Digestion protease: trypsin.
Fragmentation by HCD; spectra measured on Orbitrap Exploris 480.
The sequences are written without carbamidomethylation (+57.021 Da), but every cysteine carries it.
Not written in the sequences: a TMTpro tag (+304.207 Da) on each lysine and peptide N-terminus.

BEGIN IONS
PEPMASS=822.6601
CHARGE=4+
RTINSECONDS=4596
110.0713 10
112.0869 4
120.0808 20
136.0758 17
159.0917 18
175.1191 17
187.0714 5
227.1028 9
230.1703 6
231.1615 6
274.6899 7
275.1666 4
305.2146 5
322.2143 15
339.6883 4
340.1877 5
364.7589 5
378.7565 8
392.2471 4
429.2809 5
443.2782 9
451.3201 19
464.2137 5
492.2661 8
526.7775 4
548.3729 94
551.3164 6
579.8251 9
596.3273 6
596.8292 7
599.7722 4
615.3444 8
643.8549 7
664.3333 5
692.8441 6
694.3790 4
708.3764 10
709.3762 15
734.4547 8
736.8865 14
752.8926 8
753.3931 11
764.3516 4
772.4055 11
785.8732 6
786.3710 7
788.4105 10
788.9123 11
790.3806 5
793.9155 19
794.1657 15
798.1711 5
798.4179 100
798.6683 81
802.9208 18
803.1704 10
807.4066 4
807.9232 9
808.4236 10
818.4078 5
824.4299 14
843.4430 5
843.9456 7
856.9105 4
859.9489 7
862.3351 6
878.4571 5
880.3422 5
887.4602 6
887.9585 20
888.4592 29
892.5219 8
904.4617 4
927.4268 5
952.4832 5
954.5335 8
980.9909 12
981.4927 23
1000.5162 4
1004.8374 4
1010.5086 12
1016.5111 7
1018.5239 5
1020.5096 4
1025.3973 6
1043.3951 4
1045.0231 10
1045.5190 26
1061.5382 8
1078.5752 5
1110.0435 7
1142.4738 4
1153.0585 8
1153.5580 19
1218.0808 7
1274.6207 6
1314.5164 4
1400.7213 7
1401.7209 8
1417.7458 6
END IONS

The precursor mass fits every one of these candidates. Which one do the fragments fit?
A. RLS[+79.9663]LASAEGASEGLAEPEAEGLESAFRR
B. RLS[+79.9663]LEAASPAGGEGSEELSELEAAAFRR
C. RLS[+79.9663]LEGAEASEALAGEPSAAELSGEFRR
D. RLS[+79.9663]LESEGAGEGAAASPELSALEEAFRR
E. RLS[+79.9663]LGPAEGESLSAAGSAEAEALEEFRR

Answer: D, RLS[+79.9663]LESEGAGEGAAASPELSALEEAFRR. Matched fragment ions of the b and y series: 4 for A, 5 for B, 4 for C, 22 for D and 2 for E.

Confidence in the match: 99%
Fragment annotation: {"112.0869": "Imm-R-NH3", "120.0808": "Imm-F", "175.1191": "y1", "231.1615": "b1^2", "275.1666": "y4^2", "305.2146": "tag ion", "322.2143": "b3-H3PO4^2", "339.6883": "y5^2", "340.1877": "internal PEL", "378.7565": "b4-H3PO4^2", "443.2782": "b5-H3PO4^2", "492.2661": "b5^2", "526.7775": "b6-H2O^2", "551.3164": "b7-H3PO4^2", "579.8251": "b8-H3PO4^2", "596.3273": "y10^2", "596.8292": "y10^2 isotope", "615.3444": "b9-H3PO4^2", "643.8549": "b10-H3PO4^2", "664.3333": "b9^2", "692.8441": "b10^2", "708.3764": "b11-H3PO4^2", "709.3762": "y12^2", "736.8865": "b12-H3PO4^2", "752.8926": "y13^2", "753.3931": "y13^2 isotope", "772.4055": "b13-H3PO4^2", "785.8732": "b12^2", "786.3710": "b12^2 isotope", "788.4105": "y14^2", "788.9123": "y14^2 isotope", "790.3806": "y6-NH3", "798.1711": "p-H3PO4^4", "807.4066": "y6", "807.9232": "b14-H3PO4^2", "808.4236": "b14-H3PO4^2 isotope", "818.4078": "p-NH3^4", "843.4430": "b15-H3PO4^2", "843.9456": "b15-H3PO4^2 isotope", "856.9105": "b14^2", "887.9585": "y17^2", "888.4592": "y17^2 isotope", "927.4268": "b16-NH3^2", "952.4832": "y18^2", "980.9909": "y19^2", "981.4927": "y19^2 isotope", "1016.5111": "y20^2", "1045.0231": "y21^2", "1061.5382": "y9-NH3", "1078.5752": "y9", "1153.0585": "y23^2", "1153.5580": "y23^2 isotope", "1400.7213": "y12-NH3", "1401.7209": "y12-NH3 isotope", "1417.7458": "y12"}